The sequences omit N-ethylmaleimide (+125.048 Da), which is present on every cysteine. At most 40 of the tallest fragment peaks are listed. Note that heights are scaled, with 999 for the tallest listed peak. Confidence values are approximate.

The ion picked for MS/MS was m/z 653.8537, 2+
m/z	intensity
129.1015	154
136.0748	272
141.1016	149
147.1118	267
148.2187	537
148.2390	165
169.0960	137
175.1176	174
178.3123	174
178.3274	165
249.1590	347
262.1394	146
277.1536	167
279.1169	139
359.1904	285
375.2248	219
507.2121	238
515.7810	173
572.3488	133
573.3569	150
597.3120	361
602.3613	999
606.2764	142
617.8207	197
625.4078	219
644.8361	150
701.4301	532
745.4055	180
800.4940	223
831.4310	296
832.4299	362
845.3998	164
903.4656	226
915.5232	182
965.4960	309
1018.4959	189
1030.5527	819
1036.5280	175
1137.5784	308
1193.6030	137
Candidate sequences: {"LYDDVVPKTTR": "confident, 99%"}
Molecular formula: C58H95N15O19; Calculated mass: 1305.6929 Da; Mass error: -0.0 ppm; Explained intensity: 46%; Bonds covered: 7 of 10; Neutral mass: 1305.693 Da
Marked peaks:
136.07  imm. Y
175.12  y1+
249.16  a2+
277.15  b2+
507.21  b4+
515.78  y9++
597.31  y10++
602.36  y5+
606.28  b5+
701.43  y6+
800.49  y7+
915.52  y8+
1030.55  y9+
1193.60  y10+

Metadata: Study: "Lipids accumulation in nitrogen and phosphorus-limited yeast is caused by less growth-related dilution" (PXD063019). Species listed for the study: Yarrowia lipolytica and Rhodotorula toruloides. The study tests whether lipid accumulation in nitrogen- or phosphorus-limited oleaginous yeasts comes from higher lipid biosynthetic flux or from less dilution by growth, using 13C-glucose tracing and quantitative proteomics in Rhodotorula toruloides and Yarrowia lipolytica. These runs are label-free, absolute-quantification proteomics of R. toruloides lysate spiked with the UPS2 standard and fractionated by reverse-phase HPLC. Conditions of this sample: strain: IFO0880; material: cells; method: label-free data-dependent acquisition, Orbitrap Fusion Lumos. enzyme=trypsin. Frag. method: HCD.